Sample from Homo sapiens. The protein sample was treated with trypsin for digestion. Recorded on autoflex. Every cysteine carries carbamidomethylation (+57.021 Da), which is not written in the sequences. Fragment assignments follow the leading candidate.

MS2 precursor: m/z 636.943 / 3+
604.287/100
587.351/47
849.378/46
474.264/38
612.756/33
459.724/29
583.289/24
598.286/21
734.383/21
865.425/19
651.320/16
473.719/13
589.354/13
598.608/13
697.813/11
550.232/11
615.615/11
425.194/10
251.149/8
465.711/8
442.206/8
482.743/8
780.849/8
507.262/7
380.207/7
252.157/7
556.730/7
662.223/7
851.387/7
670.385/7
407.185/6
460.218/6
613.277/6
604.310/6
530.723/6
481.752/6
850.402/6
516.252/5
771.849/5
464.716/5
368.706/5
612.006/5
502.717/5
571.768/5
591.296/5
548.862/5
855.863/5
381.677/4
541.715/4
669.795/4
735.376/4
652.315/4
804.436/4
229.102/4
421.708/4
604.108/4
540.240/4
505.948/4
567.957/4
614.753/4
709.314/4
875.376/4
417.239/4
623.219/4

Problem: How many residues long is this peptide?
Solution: Peptide length = 16 residues.

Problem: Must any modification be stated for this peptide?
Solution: Yes - phosphorylation on S8 and oxidation on M11.

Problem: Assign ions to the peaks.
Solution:
251.149,b2
381.677,b7-H2O^2+
417.239,y3
425.194,b8-H3PO4^2+
473.719,b9-H3PO4^2+
474.264,y4
507.262,b4
516.252,y9-H3PO4^2+
556.730,y9-NH3^2+
587.351,y5
604.287,parent-H3PO4^3+
612.756,b11-H3PO4^2+
615.615,parent-CH4SO^3+
651.320,b6
670.385,y6-CH4SO
697.813,b13-H3PO4^2+
734.383,y6
780.849,y14-H3PO4^2+
849.378,b8-H3PO4
865.425,y7

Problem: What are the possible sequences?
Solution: HLQQGSES[Phospho]PMM[Oxidation]IGELR, probability 95%

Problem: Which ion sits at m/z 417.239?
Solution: The signal at m/z 417.239 corresponds to y3, namely the last 3 residues (ELR), charge 1+.

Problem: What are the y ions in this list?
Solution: y3, y4, y5, y6 and y7.